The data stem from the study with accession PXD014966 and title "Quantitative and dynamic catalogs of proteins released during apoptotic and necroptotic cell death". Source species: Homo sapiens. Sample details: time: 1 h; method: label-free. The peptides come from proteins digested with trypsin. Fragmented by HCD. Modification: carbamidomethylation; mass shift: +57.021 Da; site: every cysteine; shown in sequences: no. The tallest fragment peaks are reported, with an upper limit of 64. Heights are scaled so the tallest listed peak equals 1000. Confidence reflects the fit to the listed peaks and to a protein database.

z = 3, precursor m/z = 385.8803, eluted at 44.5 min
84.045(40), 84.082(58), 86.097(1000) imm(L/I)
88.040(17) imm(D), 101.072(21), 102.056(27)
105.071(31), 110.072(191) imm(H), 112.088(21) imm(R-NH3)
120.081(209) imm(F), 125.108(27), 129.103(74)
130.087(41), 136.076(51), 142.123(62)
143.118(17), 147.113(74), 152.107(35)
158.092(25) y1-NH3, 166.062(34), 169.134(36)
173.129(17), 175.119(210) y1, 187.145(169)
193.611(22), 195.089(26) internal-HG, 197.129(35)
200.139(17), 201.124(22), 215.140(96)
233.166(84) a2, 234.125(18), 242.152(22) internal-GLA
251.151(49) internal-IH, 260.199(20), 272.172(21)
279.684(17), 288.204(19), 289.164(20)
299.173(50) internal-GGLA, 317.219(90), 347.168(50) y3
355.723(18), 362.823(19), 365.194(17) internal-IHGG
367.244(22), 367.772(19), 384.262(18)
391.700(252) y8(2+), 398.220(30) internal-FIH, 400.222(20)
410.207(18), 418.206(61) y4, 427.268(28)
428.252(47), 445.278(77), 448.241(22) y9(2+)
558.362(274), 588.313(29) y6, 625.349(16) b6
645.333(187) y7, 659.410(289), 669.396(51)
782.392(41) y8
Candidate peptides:
#1 LFIHGGLAGDR (0.99)
Calculated mass: 1154.6196 Da; Cleavages seen: 8 of 10; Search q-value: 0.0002; Protein match: Rab9 effector protein with kelch motifs (RABEPK, Q7Z6M1); Position in protein: 205-215; Neutral mass: 1154.619 Da; Residues the ladder does not order: L1-F2, G9-D10